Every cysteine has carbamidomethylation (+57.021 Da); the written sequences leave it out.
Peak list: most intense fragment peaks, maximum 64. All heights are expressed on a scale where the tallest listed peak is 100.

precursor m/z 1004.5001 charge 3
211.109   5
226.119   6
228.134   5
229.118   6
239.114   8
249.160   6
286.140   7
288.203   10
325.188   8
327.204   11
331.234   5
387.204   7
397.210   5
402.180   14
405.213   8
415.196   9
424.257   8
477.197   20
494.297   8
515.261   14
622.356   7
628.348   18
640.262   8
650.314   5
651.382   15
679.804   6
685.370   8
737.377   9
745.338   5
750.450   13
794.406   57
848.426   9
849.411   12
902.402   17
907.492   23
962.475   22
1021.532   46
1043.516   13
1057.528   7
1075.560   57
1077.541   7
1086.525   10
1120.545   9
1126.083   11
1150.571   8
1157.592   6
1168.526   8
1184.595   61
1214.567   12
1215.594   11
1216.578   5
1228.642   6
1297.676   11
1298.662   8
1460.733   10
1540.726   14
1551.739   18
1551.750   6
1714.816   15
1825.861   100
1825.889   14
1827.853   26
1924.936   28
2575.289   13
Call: THYIIGYNLPSYEYLYNLGDQYALK
Confidence: secure, 99%
Lower-ranked matches: n/a
Modifications: none
Molecular formula: C143H203N31O41
Monoisotopic mass: 3010.4753 Da
Precursor mass error: +1.1 ppm
Bonds covered: 18 of 24
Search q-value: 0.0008
Protein: Dolichyl-diphosphooligosaccharide--protein glycosyltransferase subunit 1 (rpn1, Q8AYB9)
Residues: 319-343
Measured neutral mass: 3010.478 Da
Peak annotations:
211.109   5 unassigned
226.119   6 unassigned
228.134   5 internal-NL
229.118   6 unassigned
239.114   8 b2
249.160   6 unassigned
286.140   7 internal-LGD
288.203   10 unassigned
325.188   8 internal-NLP
327.204   11 unassigned
331.234   5 y3
387.204   7 unassigned
397.210   5 unassigned
402.180   14 b3
405.213   8 unassigned
415.196   9 unassigned
424.257   8 unassigned
477.197   20 internal-PSYE
494.297   8 y4
515.261   14 b4
622.356   7 y5
628.348   18 b5
640.262   8 internal-PSYEY
650.314   5 unassigned
651.382   15 unassigned
679.804   6 unassigned
685.370   8 b6
737.377   9 y6
745.338   5 unassigned
750.450   13 unassigned
794.406   57 y7
848.426   9 b7
849.411   12 unassigned
902.402   17 unassigned
907.492   23 y8
962.475   22 b8
1021.532   46 y9
1043.516   13 unassigned
1057.528   7 unassigned
1075.560   57 b9
1077.541   7 unassigned
1086.525   10 unassigned
1120.545   9 unassigned
1126.083   11 unassigned
1150.571   8 unassigned
1157.592   6 unassigned
1168.526   8 unassigned
1184.595   61 y10
1214.567   12 unassigned
1215.594   11 unassigned
1216.578   5 unassigned
1228.642   6 unassigned
1297.676   11 y11
1298.662   8 unassigned
1460.733   10 y12
1540.726   14 unassigned
1551.739   18 unassigned
1551.750   6 b13
1714.816   15 b14
1825.861   100 unassigned
1825.889   14 unassigned
1827.853   26 unassigned
1924.936   28 unassigned
2575.289   13 unassigned

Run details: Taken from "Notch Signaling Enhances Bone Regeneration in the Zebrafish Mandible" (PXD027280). Biological source: Danio rerio. Protease used: trypsin. The mass spectrometer used for acquisition was Q Exactive HF. Charge deconvolution was applied to those fragments whose charge was readable.